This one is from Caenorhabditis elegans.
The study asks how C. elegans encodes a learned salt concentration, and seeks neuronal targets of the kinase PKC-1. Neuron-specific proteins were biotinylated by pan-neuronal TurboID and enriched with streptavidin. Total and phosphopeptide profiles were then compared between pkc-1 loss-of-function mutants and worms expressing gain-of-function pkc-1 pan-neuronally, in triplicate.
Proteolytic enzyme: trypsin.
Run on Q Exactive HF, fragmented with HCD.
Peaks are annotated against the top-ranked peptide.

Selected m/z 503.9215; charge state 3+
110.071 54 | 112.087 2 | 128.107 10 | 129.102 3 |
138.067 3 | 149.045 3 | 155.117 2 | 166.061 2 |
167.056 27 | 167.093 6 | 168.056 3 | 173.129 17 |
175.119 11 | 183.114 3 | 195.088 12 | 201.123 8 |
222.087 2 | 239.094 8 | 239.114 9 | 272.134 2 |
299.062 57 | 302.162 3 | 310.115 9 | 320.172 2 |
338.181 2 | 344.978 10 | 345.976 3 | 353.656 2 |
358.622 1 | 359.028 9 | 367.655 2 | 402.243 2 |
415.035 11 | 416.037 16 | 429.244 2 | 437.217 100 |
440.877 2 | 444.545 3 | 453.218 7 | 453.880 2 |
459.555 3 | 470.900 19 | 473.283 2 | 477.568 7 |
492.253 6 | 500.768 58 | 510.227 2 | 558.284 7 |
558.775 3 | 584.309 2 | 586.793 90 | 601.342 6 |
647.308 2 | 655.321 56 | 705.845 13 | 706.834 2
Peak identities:
175.119 → y1
402.243 → y3
473.283 → y4
601.342 → y5
500.768 → y8 2+
558.284 → y9 2+
586.793 → y10 2+
655.321 → y11 2+
437.217 → y11 3+
705.845 → y12 2+
470.900 → y12 3+
201.123 → b2
338.181 → b3
510.227 → b5
272.134 → y2-NH3
584.309 → y5-NH3
492.253 → y8-NH3 2+
183.114 → b2-H2O
320.172 → b3-H2O
173.129 → a2
167.093 → internal-HG-CO
195.088 → internal-HG
239.114 → internal-TH
310.115 → internal-HGD
110.071 → H immonium
112.087 → R-NH3 immonium
Call: VTHGDNREQALNR
How sure: high
Theoretical neutral mass: 1508.7444 Da
Precursor mass error: -1.1 ppm
Cleavages seen: 9 of 12
Protein's organism: Caenorhabditis elegans
Measured neutral mass: 1508.743 Da